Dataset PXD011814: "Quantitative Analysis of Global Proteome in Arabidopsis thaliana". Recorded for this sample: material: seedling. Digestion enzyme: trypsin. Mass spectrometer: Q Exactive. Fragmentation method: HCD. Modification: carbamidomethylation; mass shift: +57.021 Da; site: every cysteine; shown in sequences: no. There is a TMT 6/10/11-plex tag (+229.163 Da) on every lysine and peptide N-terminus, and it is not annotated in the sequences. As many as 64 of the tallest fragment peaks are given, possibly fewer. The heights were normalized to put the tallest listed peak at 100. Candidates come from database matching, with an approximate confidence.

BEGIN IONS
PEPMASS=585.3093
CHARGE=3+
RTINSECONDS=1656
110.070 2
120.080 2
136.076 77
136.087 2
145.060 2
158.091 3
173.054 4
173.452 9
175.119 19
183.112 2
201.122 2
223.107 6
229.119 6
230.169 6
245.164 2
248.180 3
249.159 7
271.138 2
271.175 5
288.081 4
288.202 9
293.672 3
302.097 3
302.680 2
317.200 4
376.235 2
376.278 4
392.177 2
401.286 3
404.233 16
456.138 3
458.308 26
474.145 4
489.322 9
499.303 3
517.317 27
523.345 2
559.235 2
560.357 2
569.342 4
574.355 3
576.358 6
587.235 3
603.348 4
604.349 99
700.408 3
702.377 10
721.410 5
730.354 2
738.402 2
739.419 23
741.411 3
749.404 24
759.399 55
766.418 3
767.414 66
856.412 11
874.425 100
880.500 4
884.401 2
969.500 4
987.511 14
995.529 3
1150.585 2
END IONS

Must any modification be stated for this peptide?
No, none.

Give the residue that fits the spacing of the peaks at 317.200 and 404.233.
gap=87.033; residue=serine (S); residue mass=87.032

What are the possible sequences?
SSISYIDGDEGILR
Assignment confidence: 99%

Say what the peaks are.
y1+: 175.119
y2+: 288.202
y3+: 401.286
y4+: 458.308
y6+: 702.377
y7+: 759.399
y8+: 874.425
y9+: 987.511
b1+: 317.200
b2+: 404.233
b3+: 517.317
b4+: 604.349
b5+: 767.414
b6+: 880.500
b7+: 995.529
y1-NH3+: 158.091
y2-NH3+: 271.175
y5-H2O+: 569.342
y8-H2O+: 856.412
y9-H2O+: 969.500
b3-H2O+: 499.303
b5-H2O+: 749.404
a2+: 376.235
a3+: 489.322
a4+: 576.358
a5+: 739.419
internal DG-CO: 145.060
internal DG: 173.054
internal SI-H2O: 183.112
internal SI: 201.122
internal ID: 229.119
internal DGD: 288.081
internal GDE: 302.097
immonium Y: 136.076
tag ion: 230.169

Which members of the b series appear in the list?
b1, b2, b3, b4, b5, b6 and b7.